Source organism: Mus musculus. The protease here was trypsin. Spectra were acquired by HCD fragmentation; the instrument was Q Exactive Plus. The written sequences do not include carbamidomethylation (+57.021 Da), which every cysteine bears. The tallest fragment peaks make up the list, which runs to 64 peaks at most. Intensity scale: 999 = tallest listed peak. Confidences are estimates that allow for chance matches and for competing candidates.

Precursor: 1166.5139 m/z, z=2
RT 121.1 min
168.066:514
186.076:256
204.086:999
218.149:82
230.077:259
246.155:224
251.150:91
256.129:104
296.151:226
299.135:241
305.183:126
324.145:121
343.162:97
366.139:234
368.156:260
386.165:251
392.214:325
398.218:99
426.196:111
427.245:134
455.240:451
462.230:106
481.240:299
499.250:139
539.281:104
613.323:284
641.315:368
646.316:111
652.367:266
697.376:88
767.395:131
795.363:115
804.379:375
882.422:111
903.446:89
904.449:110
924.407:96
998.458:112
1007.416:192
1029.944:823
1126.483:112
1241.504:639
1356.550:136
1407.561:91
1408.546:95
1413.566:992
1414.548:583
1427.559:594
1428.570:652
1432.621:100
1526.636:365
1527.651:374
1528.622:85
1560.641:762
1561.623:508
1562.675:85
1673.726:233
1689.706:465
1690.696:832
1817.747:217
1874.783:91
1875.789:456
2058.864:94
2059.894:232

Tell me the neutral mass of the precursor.
It comes to 2331.013 Da, via (m/z − 1.00728) × 2.

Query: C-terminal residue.
Lysine, i.e. K.

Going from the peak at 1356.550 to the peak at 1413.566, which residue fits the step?
gap=57.016; residue=glycine (G); residue mass=57.021

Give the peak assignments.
{"y2": 218.149, "b3-H2O": 256.129, "int. PSGG": 299.135, "y3": 305.183, "int. PSGGS": 386.165, "y4": 392.214, "int. PSGGSL": 499.250, "y5": 539.281, "y6": 652.367, "y7": 767.395, "y8": 882.422, "y20 2+": 1029.944, "y10": 1126.483, "y11": 1241.504, "y12": 1356.550, "y13": 1413.566, "y14": 1560.641, "y15": 1673.726, "y17": 1817.747, "y18": 1874.783, "y20": 2058.864}

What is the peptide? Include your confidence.
SSVPSGGSLFGDDEDDDLFSSAK
Match probability: 0.99

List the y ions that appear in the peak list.
y2, y3, y4, y5, y6, y7, y8, y10, y11, y12, y13, y14, y15, y17, y18 and y20.

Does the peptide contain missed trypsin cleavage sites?
None were missed.

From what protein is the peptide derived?
WASH complex subunit 2 (Washc2, Q6PGL7), residues 866 to 888.